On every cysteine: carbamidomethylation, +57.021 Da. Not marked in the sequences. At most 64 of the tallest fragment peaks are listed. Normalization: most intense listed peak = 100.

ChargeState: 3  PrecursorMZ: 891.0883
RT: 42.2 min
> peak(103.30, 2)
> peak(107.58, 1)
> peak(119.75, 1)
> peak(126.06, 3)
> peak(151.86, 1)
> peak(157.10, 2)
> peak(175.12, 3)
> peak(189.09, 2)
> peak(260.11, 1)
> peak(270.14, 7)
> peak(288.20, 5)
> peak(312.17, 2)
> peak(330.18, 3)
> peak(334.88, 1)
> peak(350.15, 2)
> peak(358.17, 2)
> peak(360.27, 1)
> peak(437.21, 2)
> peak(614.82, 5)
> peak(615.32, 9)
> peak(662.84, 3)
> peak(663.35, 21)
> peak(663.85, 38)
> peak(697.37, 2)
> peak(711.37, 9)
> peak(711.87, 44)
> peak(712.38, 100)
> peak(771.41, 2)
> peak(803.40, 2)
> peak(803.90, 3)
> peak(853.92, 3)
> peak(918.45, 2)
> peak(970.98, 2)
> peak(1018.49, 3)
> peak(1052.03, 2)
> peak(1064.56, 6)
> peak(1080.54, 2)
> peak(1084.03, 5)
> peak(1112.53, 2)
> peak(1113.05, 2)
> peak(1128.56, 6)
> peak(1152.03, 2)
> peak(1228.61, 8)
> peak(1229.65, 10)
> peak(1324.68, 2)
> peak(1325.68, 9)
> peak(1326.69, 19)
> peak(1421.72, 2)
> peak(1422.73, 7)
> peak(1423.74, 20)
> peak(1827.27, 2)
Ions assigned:
175.12  y_1
288.20  y_2
771.41  y_7
918.45  y_8
1128.56  y_10
697.37  y_12^2
803.40  y_14^2
853.92  y_15^2
970.98  y_17^2
1084.03  y_19^2
1112.53  y_20^2
189.09  b_2
1052.03  y_19-CH4SO^2
1080.54  y_20-CH4SO^2
270.14  b_3-H2O
803.90  y_14^2 iso1
Assignment: STVCGPESFTPDHKPLM[+15.9949]GEAPELR (prob. 90%)
Formula: C114H179N31O39S2
Precursor mass error: +0.5 ppm
Explained intensity: 12%
Observed mass: 2670.243 Da

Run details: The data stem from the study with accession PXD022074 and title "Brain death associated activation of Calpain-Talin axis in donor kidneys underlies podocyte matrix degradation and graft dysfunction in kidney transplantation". The sample was taken from Homo sapiens. Recorded for this sample: run type: fraction series; material: kidney cortex biopsy, pooled; fraction: gel slice 08. Enzyme used for proteolysis: trypsin. Instrument used: Q Exactive HF.